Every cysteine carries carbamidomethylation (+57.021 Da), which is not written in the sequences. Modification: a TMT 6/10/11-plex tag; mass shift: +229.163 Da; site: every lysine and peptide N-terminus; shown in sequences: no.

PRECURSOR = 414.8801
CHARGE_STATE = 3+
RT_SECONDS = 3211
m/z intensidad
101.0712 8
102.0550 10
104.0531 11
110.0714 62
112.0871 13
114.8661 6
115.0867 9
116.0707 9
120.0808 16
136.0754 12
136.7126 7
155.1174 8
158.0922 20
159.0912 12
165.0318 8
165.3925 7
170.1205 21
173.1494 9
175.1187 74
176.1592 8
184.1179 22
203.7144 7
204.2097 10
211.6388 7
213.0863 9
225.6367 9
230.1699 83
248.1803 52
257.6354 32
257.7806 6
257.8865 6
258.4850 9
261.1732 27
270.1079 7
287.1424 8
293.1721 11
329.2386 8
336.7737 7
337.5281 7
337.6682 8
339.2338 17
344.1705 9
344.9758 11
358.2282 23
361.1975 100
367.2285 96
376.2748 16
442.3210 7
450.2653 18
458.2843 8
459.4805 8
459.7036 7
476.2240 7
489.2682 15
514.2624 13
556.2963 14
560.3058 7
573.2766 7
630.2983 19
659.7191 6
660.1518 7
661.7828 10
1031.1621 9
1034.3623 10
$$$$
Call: HM(+15.99)VGPDWR, probability 99%
Mods: oxidation on M2
Formula: C52[13C]4H84N15[15N]O14S
Calculated monoisotopic mass: 1241.6178 Da
Mass error: +0.5 ppm
Share of listed intensity explained: 57%
Bond coverage: 7 of 7
Protein's organism: Mus musculus
Residues whose order the peaks leave open: none
Marked peaks: 175.1187 [y1] | 361.1975 [y2] | 476.2240 [y3] | 573.2766 [y4] | 287.1424 [y4++] | 630.2983 [y5] | 367.2285 [b1] | 184.1179 [b1++] | 514.2624 [b2] | 257.6354 [b2++] | 158.0922 [y1-NH3] | 344.1705 [y2-NH3] | 450.2653 [b2-CH4SO] | 339.2338 [a1] | 213.0863 [int(PD)] | 270.1079 [int(GPD)] | 104.0531 [immonium M] | 110.0714 [immonium H] | 112.0871 [immonium R-NH3] | 159.0912 [immonium W] | 230.1699 [tag ion]

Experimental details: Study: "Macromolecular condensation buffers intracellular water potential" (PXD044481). This sample is of Mus musculus origin. The enzyme used for digestion was trypsin. Fragmentation: HCD; instrument: Q Exactive.